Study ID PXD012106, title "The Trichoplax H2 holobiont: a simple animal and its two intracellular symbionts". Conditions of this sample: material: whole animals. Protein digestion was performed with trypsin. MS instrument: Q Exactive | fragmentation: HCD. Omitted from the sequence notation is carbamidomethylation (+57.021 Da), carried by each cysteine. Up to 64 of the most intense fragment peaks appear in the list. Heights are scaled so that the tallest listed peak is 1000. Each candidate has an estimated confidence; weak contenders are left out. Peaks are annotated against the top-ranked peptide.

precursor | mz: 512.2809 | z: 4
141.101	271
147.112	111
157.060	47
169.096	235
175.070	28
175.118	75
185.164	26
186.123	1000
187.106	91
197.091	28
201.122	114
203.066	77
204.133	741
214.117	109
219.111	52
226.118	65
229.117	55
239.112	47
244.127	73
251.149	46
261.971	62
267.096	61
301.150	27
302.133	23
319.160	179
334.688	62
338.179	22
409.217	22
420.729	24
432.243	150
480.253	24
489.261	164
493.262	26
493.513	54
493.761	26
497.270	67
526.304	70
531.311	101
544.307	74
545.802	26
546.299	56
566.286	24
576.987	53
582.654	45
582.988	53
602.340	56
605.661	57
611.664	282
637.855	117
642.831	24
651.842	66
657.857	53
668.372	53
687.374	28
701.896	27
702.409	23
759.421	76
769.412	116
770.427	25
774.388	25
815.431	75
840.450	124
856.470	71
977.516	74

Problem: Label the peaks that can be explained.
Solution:
147.112 y1+
175.070 int SD-CO
186.123 a2+
187.106 y2-NH3+
197.091 b2-NH3+
201.122 int DI-CO
203.066 int SD
204.133 y2+
214.117 b2+
229.117 int DI
239.112 int TH
244.127 int DK
251.149 int LH
301.150 b3+
302.133 y3-NH3+
319.160 y3+
334.688 y6++
338.179 int THV
409.217 int ATHV
420.729 y8++
432.243 y4+
480.253 y9-H2O++
489.261 y9++
531.311 y5+
544.307 y15+++
545.802 y10++
582.654 y16+++
582.988 y16+++ isotope
602.340 y11++
611.664 y17+++
637.855 y12++
668.372 y6+
759.421 y14++
769.412 y7+
840.450 y8+
977.516 y9+

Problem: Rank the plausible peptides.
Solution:
1) NVSDIDKALLHATHVIDGK [99%]